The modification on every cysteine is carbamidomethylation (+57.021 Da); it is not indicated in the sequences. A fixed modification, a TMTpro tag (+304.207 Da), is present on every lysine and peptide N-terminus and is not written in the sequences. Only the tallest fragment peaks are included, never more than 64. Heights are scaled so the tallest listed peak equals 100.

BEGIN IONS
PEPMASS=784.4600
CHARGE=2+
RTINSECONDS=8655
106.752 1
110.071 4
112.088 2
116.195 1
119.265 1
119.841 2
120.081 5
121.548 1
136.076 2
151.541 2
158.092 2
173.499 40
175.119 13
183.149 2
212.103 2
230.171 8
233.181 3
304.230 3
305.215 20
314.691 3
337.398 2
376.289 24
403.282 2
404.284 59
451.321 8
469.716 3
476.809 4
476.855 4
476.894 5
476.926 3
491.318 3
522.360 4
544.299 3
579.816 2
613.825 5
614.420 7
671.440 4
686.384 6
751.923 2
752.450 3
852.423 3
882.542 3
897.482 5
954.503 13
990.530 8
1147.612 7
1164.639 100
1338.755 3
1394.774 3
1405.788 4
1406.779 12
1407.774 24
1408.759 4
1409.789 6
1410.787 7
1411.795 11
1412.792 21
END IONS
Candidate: VPIGPNPVLSDR
Estimated confidence: highly likely
Intensity explained: 53%; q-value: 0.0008; Observed mass: 1566.905 Da; Order not shown by the fragments: P2-I3, P5-N6, P7-D11
Fragment matches: immonium R-NH3 (112.088), y1-NH3 (158.092), y1 (175.119), int. PN (212.103), cleaved tag (305.215), a1 (376.289), b1 (404.284), b3 (614.420), b4 (671.440), y6 (686.384), b6 (882.542), y8 (897.482), y9 (954.503), y11-NH3 (1147.612), y11 (1164.639)

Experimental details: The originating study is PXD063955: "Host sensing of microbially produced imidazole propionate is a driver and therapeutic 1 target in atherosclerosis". The sample material stems from Mus musculus. Digestion enzyme: trypsin. Spectra were acquired by HCD fragmentation; the instrument was Orbitrap Fusion.